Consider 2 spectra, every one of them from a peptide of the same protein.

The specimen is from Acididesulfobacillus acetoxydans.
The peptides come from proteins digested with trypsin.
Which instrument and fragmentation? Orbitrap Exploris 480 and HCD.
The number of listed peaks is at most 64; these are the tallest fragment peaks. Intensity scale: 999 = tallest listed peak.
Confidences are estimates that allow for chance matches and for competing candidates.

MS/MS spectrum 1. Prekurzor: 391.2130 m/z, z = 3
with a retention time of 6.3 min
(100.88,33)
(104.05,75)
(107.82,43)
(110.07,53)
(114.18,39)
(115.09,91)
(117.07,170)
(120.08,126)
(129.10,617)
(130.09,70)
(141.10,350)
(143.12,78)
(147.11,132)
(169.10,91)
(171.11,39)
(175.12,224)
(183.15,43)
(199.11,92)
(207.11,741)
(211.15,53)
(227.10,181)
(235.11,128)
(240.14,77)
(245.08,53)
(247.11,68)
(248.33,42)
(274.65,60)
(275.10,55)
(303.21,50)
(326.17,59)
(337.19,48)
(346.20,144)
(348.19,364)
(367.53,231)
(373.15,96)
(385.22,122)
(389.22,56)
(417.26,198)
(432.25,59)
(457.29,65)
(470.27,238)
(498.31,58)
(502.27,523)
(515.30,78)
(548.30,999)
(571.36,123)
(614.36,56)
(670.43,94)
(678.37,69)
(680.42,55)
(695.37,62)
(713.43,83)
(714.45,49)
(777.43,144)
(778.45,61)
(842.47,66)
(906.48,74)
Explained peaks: 175.12 = y1, 432.25 = y3, 678.37 = y5, 777.43 = y6, 389.22 = y6²⁺, 906.48 = y7, 502.27 = y8²⁺, 367.53 = y9³⁺, 169.10 = b2, 515.30 = y4-CH4SO, 614.36 = y5-CH4SO, 713.43 = y6-CH4SO, 842.47 = y7-CH4SO, 470.27 = y8-CH4SO²⁺, 141.10 = a2, 326.17 = internal-PEV, 104.05 = M immonium
Proposed peptide: APPEVVM(ox)KER
Conf.: 0.99
Other candidates: -

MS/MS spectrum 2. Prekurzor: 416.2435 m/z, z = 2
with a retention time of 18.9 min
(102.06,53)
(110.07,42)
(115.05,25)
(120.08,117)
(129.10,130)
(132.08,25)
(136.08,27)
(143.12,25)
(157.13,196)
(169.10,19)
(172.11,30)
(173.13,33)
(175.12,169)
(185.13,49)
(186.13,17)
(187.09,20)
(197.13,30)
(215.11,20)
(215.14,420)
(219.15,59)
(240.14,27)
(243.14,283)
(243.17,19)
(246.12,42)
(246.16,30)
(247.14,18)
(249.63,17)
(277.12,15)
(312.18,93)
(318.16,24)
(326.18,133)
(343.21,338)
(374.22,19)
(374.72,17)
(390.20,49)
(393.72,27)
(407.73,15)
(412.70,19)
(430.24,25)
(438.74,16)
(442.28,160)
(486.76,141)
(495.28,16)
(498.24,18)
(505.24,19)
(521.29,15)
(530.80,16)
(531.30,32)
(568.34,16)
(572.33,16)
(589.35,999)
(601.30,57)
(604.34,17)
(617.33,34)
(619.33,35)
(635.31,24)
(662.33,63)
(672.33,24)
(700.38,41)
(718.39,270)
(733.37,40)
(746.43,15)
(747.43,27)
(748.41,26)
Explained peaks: 175.12 = y1, 246.16 = y2, 343.21 = y3, 442.28 = y4, 589.35 = y5, 718.39 = y6, 243.14 = b2, 390.20 = b3, 326.18 = y3-NH3, 572.33 = y5-NH3, 700.38 = y6-H2O, 215.14 = a2, 407.73 = precursor-NH3²⁺, 169.10 = internal-PA, 197.13 = internal-VP, 219.15 = internal-FV-CO, 247.14 = internal-FV, 277.12 = internal-EF, 102.06 = E immonium, 120.08 = F immonium
Proposed peptide: LEFVPAR
Conf.: 0.99
Other candidates: -

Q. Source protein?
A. Valine--tRNA ligase (valS, A0A8S0XA20).

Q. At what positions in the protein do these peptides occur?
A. LEFVPAR (389-395), APPEVVMKER (883-892).

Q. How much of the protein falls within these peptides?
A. Coverage = 17/914 residues = 2%.